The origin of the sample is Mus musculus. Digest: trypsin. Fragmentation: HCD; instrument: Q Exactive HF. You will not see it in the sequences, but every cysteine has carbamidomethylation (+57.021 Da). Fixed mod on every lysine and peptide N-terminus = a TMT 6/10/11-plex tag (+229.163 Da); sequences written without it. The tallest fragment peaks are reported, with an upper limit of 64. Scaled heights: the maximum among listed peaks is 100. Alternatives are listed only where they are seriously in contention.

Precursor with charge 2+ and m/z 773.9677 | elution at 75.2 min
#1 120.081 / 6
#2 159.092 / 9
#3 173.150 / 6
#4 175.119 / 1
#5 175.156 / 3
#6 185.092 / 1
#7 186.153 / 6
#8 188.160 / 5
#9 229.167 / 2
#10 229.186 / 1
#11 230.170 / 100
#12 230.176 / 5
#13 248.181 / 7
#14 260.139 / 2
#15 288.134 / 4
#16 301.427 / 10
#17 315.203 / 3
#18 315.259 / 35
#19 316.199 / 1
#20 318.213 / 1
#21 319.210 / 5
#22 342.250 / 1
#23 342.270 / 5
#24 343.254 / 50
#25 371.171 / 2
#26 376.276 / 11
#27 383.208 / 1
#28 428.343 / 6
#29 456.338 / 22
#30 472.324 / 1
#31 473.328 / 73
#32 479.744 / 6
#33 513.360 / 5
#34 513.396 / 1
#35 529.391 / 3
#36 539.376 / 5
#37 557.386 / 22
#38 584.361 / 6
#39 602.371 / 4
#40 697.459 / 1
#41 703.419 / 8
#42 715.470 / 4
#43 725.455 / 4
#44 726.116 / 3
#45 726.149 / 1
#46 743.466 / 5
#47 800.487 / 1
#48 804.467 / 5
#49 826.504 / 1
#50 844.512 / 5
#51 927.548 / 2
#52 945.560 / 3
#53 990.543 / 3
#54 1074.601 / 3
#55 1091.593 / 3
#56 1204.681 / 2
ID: IITWTTEPK
ID confidence: 99%
Alternative assignments: n/a
Modified residues: only the fixed ones
Formula: C67[13C]8H121N13[15N]2O19
Error: +2.3 ppm
Share of listed intensity explained: 81%
Species: Mus musculus
Fragment matches:
ion	m/z
W immonium	159.092
tag ion	230.170
TW-CO internal	260.139
TW internal	288.134
a1	315.259
b1	343.254
y1	376.276
a2	428.343
b2	456.338
y2	473.328
a3	529.391
b3-H2O	539.376
b3	557.386
y3-H2O	584.361
y3	602.371
y4	703.419
a4	715.470
b4-H2O	725.455
b4	743.466
y5	804.467
b5-H2O	826.504
b5	844.512
b6-H2O	927.548
b6	945.560
y6	990.543
b7	1074.601
y7	1091.593
y8	1204.681